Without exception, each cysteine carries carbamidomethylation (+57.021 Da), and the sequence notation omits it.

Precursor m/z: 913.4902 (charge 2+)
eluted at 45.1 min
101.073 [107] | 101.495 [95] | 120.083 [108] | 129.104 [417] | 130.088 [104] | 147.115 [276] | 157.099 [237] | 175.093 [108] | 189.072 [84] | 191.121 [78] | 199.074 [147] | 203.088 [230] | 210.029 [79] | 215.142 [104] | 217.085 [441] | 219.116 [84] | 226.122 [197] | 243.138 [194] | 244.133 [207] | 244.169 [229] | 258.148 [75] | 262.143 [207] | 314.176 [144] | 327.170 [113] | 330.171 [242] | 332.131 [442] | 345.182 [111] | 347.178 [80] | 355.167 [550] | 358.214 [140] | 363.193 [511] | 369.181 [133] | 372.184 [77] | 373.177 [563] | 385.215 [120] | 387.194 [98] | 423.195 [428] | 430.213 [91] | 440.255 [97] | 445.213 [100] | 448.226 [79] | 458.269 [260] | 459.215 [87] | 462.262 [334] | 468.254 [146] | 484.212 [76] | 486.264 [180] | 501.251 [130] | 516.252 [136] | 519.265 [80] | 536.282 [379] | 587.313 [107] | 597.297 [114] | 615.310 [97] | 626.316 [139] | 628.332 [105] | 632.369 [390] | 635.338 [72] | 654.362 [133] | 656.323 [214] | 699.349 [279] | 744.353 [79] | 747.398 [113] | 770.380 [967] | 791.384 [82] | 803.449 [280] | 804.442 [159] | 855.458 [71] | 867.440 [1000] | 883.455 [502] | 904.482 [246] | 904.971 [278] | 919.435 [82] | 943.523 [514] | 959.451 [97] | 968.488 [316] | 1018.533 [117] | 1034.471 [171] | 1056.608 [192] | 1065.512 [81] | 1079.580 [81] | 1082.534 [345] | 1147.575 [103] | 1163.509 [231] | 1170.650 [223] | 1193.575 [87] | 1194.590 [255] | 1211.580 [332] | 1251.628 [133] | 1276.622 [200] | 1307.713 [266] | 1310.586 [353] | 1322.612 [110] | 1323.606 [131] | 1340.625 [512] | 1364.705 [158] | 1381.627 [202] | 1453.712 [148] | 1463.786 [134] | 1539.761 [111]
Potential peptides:
  AFQTAHNLPVDGIVTDK, 0.99
PTMs: none
Molecular formula: C81H128N22O26
Theoretical neutral mass: 1824.9370 Da
Cleavages seen: 14 of 16
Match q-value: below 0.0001
Protein's organism: Carnobacterium divergens
Precursor neutral mass: 1824.966 Da
Residues whose order the peaks leave open: A1-F2, P9-V10
Matched peaks: 101.073: immonium Q | 120.083: immonium F | 129.104: y(1)-H2O | 130.088: y(1)-NH3 | 147.115: y(1) | 191.121: a(2) | 219.116: b(2) | 244.133: y(2)-H2O | 262.143: y(2) | 345.182: y(3)-H2O | 347.178: b(3) | 363.193: y(3) | 369.181: internal PVDG | 385.215: internal VDGI | 430.213: b(4)-H2O | 448.226: b(4) | 462.262: y(4) | 501.251: b(5)-H2O | 519.265: b(5) | 626.316: b(12)++ | 628.332: a(6) | 632.369: y(6) | 654.362: y(12)++ | 656.323: b(6) | 747.398: y(7) | 855.458: a(8) | 883.455: b(8) | 904.482: precursor-H2O++ | 904.971: precursor-NH3++ | 943.523: y(9) | 1056.608: y(10) | 1079.580: b(10) | 1170.650: y(11) | 1251.628: b(12) | 1307.713: y(12) | 1364.705: b(13) | 1463.786: b(14)
Likely interfering peptide: MAELAFEDQCTTANPK, 2+, precursor 913.42. Ions: 203.088: b(2) | 244.169: y(2) | 332.131: b(3) | 358.214: y(3) | 516.252: b(5) | 791.384: y(7) | 1034.471: y(9) | 1163.509: y(10) | 1310.586: y(11) | 1381.627: y(12)

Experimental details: Experimental condition: material: bacterial cells; medium: meat simulation medium; time: exponential growth phase. The proteins had been digested by trypsin. Run on Q Exactive HF-X, fragmented with HCD.